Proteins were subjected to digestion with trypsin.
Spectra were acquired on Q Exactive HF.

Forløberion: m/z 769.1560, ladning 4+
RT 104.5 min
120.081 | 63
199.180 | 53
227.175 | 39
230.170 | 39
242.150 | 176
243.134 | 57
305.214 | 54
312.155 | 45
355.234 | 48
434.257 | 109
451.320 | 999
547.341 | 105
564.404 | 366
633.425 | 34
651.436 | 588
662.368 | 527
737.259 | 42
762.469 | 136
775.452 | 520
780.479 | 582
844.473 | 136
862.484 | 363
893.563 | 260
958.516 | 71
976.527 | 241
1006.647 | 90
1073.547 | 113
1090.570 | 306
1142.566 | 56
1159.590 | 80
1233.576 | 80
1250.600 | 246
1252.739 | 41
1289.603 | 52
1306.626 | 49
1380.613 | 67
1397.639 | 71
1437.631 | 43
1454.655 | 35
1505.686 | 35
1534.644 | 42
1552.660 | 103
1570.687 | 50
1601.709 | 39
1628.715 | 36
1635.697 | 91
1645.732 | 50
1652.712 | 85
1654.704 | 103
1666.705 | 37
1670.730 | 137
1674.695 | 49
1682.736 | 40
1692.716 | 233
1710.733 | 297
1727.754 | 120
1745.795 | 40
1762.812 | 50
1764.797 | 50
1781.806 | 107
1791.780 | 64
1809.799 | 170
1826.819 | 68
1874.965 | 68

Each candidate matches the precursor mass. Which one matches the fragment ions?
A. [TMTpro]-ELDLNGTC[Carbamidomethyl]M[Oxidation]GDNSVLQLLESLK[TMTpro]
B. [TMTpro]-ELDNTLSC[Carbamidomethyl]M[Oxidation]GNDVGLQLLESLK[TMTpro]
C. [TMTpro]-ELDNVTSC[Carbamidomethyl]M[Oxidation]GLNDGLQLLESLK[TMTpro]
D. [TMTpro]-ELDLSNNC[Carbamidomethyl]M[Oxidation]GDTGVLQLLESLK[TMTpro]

Choice D ([TMTpro]-ELDLSNNC[Carbamidomethyl]M[Oxidation]GDTGVLQLLESLK[TMTpro]). Matched b and y ion counts: 12 for A, 11 for B, 11 for C and 19 for D.

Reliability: 99%
Interpreted peaks: 451.320: y1; 564.404: y2; 651.436: y3; 780.479: y4; 893.563: y5; 1006.647: y6; 434.257: b1; 547.341: b2; 662.368: b3; 775.452: b4; 862.484: b5; 976.527: b6; 1090.570: b7; 1250.600: b8; 1397.639: b9; 1454.655: b10; 1670.730: b12; 1727.754: b13; 1826.819: b14; 633.425: y3-H2O; 762.469: y4-H2O; 844.473: b5-H2O; 958.516: b6-H2O; 1073.547: b7-NH3; 1233.576: b8-NH3; 1380.613: b9-NH3; 1437.631: b10-NH3; 1505.686: b11-CH4SO; 1552.660: b11-NH3; 1652.712: b12-H2O; 1710.733: b13-NH3; 1809.799: b14-NH3; 199.180: internal LL-CO; 227.175: internal LL; 242.150: internal LQ; 243.134: internal LE; 355.234: internal LQL; 305.214: tag ion